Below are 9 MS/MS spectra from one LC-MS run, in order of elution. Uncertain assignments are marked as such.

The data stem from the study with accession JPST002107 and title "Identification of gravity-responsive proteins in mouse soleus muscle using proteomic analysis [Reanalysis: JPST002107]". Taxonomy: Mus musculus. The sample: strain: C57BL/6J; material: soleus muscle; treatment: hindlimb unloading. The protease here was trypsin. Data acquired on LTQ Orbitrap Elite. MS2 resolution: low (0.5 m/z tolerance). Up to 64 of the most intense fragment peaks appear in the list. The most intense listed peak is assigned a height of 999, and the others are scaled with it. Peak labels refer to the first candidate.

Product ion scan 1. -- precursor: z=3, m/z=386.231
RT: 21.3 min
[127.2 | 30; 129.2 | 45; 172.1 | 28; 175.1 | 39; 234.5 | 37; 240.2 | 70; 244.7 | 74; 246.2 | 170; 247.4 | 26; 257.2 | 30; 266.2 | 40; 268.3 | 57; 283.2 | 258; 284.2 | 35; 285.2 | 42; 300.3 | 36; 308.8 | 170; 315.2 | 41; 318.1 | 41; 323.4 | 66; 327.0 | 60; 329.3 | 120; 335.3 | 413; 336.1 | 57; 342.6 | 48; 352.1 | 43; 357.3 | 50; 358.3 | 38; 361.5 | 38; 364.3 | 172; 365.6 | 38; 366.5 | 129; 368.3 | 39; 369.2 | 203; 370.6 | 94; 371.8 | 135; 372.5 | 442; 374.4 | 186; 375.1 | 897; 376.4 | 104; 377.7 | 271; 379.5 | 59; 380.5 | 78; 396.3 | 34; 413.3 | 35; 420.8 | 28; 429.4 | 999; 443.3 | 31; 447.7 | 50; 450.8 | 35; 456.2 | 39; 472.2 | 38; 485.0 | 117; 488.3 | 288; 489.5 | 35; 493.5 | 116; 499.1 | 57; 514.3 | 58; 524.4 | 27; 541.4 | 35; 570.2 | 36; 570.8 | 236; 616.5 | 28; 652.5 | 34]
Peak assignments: y1 +R = 175.1 | y2 +A = 246.2 | y3 +E = 375.1 | y4 +L = 488.3 | y5 +K = 616.5 | y5++ = 308.8 | y6++ +Q = 372.5 | y7++ +I = 429.4 | y8++ +Q = 493.5 | y8+++ = 329.3 | b1 +[Carbamyl]-K = 172.1 | b3 +QI = 413.3 | b4 +Q = 541.4 | b5++ +K = 335.3 | b2-NH3 = 283.2 | y4 13C = 489.5
Top candidate: [Carbamyl]-KQIQKLEAR, outside chance; or [Carbamyl]-KQLQKLEAR, outside chance; or K[Carbamyl]QIQKLEAR, outside chance

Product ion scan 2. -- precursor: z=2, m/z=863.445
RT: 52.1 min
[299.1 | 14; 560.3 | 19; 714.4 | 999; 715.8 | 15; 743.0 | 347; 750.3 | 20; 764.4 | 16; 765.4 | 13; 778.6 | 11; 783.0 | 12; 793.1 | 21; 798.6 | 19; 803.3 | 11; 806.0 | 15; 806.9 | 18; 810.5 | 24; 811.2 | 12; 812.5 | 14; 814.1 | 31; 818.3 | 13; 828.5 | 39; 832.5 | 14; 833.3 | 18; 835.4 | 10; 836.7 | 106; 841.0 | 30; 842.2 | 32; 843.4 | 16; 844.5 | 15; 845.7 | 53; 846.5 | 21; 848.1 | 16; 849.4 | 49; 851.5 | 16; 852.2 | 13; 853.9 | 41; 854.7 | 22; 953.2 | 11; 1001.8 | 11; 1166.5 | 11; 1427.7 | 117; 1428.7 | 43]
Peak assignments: y14 = 1427.7 | y14++ = 714.4 | y14 13C = 1428.7
Top candidate: [Carbamidomethyl]-LQPPGPEVSGFPSQTK, uncertain

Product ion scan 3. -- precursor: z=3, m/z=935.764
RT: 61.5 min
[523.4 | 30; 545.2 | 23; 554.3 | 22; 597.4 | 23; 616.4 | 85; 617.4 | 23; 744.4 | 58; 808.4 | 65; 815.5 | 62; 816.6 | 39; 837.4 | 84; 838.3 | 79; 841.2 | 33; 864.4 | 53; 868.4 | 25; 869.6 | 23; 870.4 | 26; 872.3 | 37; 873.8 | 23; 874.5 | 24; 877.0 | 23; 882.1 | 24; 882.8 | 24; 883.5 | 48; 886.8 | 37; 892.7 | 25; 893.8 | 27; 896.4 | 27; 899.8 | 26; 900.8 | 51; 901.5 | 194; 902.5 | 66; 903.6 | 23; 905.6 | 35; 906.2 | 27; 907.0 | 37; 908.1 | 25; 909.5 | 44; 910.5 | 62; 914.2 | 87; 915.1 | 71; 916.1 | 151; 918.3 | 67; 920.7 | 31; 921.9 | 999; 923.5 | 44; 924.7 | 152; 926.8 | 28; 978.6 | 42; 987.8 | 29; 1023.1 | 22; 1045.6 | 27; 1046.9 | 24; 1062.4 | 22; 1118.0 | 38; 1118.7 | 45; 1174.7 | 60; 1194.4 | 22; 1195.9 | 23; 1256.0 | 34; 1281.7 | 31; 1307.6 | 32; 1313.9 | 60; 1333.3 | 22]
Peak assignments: y5 = 616.4 | y6 +K = 744.4 | y7 +A = 815.5 | y9 +TE = 1045.6 | y10 +E = 1174.7 | y20+++ = 837.4 | y5 13C = 617.4
Top candidate: [Carbamyl]-HDC[Carbamidomethyl]DLLREQYEEETEAKAELQR, outside chance

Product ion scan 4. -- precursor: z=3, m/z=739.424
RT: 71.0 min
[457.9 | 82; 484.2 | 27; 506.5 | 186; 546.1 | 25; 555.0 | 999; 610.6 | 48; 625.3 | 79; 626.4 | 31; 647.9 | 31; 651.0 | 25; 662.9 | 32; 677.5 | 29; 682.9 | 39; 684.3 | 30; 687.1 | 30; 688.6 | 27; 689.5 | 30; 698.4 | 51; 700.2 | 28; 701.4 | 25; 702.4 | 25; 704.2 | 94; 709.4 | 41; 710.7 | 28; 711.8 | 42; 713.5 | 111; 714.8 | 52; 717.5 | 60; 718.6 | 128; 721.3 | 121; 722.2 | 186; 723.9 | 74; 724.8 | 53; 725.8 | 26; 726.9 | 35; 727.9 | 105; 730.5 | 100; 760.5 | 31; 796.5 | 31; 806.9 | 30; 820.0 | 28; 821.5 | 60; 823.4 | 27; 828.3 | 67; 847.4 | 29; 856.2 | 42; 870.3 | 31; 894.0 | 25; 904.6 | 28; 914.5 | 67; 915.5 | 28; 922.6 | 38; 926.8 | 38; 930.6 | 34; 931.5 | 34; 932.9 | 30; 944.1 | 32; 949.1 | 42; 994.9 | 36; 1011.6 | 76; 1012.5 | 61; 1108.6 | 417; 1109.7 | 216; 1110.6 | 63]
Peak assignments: y7 = 914.5 | y7++ = 457.9 | y8 +P = 1011.6 | y8++ = 506.5 | y11++ +GEP = 647.9 | y12++ +T = 698.4 | y14++ +PV = 796.5 | b5 = 625.3 | b7 +PV = 821.5 | b8 +T = 922.6 | b8-H2O = 904.6 | y9++ or b10++ = 555.0 | y9 or b10 = 1108.6 | b5 13C = 626.4 | y7 13C = 915.5
Top candidate: LRLEIPVTGEPPPK[Carbamidomethyl]AIWSR, uncertain

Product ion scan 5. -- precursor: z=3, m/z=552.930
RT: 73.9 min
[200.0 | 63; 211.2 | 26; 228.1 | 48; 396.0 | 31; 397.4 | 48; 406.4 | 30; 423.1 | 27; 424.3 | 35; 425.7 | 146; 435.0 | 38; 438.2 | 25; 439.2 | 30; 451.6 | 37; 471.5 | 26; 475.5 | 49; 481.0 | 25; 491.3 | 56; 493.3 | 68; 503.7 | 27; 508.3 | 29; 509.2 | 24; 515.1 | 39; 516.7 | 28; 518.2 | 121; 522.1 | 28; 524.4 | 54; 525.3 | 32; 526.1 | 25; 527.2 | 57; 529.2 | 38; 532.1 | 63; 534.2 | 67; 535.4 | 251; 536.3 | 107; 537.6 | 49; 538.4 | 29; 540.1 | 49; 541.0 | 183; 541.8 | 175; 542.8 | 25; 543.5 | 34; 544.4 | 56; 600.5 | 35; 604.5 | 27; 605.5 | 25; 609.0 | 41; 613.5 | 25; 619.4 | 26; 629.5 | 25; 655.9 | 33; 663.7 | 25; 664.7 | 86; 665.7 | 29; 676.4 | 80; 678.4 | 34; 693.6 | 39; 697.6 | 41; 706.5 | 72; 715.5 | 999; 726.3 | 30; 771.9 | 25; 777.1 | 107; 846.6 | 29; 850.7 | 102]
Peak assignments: y6 = 676.4 | y8 +GL = 846.6 | y12++ = 664.7 | y13++ +T = 715.5 | b2 +NL = 228.1 | b8-H2O++ = 425.7
Top candidate: NLTEEMAGLDETIAK with a sodium ion in place of a proton (+21.982 Da) (unlocalised), probable

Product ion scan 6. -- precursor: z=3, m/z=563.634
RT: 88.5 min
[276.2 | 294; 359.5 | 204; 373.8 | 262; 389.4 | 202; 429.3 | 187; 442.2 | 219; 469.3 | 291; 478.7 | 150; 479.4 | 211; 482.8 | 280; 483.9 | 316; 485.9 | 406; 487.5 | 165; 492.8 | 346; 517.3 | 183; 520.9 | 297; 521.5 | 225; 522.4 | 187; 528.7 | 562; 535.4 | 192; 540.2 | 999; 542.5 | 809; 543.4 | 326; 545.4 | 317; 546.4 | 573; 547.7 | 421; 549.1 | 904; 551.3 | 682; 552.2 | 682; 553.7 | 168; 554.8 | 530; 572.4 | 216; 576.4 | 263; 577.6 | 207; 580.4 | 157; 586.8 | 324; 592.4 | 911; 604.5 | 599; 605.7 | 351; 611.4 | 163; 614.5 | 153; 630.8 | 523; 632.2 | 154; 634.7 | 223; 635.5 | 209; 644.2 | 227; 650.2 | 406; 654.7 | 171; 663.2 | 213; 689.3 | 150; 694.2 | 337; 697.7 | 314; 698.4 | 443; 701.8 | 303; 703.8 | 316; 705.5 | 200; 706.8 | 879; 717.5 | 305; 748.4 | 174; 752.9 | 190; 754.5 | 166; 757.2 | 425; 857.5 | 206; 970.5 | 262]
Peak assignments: y4 = 479.4 | y5 +L = 592.4 | y6 +I = 705.5 | b7 = 754.5 | b8++ +E = 442.2 | b9++ +T = 492.8 | b10++ +I = 549.1 | b11++ +L = 605.7 | b12++ +N = 663.2 | b13++ +A = 698.4 | y2-H2O = 276.2
Top candidate: [Carbamyl]-LKGADPEETILNAFK, favoured; or LK[Carbamyl]GADPEETILNAFK, outside chance
The fragments leave the site open.
Protein's organism: Mus musculus

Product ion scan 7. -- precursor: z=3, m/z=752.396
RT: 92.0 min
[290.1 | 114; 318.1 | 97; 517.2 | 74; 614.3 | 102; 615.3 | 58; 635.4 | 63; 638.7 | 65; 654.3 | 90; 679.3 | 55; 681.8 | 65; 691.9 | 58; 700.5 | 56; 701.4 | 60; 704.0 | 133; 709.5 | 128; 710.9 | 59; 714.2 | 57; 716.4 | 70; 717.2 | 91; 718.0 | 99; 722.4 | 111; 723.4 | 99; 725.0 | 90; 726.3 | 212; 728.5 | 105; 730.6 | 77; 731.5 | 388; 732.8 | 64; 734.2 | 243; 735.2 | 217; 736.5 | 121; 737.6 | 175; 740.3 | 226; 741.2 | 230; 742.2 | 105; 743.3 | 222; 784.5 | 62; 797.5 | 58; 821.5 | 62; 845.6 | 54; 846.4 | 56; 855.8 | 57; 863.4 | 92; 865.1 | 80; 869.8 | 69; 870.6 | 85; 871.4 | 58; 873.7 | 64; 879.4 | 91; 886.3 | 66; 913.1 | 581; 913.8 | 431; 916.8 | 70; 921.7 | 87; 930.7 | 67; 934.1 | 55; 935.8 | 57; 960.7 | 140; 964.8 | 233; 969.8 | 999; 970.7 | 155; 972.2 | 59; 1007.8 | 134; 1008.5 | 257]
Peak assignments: y5 = 517.2 | y6 +P = 614.3 | y8 +AV = 784.5 | y12++ = 654.3 | y13++ +V = 704.0 | y17++ = 913.1 | b2 +[Carbamidomethyl]-M[Oxidation]L = 318.1 | b6 = 734.2 | b16++ = 913.8 | a2 = 290.1 | y18++ or b17++ = 969.8
Top candidate: [Carbamidomethyl]-M[Oxidation]LISSEDVLHSWAVPSLGLK, favoured

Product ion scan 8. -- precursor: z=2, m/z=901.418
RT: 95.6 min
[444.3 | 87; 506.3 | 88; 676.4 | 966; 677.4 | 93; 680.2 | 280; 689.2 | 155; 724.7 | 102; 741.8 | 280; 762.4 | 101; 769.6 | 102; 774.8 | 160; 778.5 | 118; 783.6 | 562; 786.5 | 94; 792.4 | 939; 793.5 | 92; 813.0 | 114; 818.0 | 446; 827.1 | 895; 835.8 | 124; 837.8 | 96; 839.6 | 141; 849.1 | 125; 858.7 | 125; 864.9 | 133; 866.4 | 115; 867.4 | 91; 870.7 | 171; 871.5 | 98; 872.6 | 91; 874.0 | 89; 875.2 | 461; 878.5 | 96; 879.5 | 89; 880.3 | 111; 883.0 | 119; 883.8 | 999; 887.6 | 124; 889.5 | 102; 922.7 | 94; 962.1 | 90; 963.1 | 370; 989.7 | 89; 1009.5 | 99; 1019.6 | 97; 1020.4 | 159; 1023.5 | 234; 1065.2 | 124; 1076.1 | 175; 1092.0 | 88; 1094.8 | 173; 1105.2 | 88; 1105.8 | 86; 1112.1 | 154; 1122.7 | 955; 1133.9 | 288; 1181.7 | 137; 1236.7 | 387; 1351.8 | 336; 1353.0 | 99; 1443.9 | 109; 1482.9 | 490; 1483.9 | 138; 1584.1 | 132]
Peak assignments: y7 = 793.5 | y15++ = 837.8 | b4 = 444.3 | b9 = 1009.5 | b10 +L = 1122.7 | b11 +N = 1236.7 | b12 +D = 1351.8 | b12++ = 676.4 | b13 +M = 1482.9 | b14++ +T = 792.4 | b7-H2O or b14-H2O++ = 783.6 | b12 13C = 1353.0 | b13 13C = 1483.9
Top candidate: [Carbamidomethyl]-AISDELDHALNDMTSI, uncertain

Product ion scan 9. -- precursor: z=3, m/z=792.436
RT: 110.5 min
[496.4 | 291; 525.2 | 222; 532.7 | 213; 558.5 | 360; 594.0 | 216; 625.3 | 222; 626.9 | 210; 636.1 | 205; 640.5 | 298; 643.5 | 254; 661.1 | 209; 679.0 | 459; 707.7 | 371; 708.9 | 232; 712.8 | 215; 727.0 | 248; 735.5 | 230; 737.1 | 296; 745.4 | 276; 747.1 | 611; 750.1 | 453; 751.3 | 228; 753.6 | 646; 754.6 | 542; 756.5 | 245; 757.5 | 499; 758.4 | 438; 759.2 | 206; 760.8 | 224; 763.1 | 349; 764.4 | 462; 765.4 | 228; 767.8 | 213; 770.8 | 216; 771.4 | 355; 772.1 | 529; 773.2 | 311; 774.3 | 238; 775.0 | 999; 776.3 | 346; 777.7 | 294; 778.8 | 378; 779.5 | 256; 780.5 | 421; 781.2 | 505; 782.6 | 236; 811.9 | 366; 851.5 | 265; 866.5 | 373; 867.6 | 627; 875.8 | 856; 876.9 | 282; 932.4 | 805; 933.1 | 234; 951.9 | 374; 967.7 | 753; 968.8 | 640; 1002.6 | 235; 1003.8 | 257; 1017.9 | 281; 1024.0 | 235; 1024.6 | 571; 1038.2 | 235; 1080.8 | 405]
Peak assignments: y6 = 753.6 | y7 +I = 866.5 | y10++ +EK[Carbamidomethyl]V = 640.5 | y13++ +NEV = 811.9 | y14++ +Q = 875.8 | y15++ +I = 932.4 | y16++ +A = 967.7 | y18++ +IL = 1080.8 | y19+++ +S = 750.1 | y6-H2O = 735.5 | b5-NH3 = 496.4 | b8-NH3 = 851.5
Top candidate: QSILAIQNEVEK[Carbamidomethyl]VIQSYSIR, outside chance; or QSILAIQNE[Carbamidomethyl]VEKVIQSYSIR, outside chance; or QSILAIQNEVE[Carbamidomethyl]KVIQSYSIR, outside chance
The fragments leave the site open.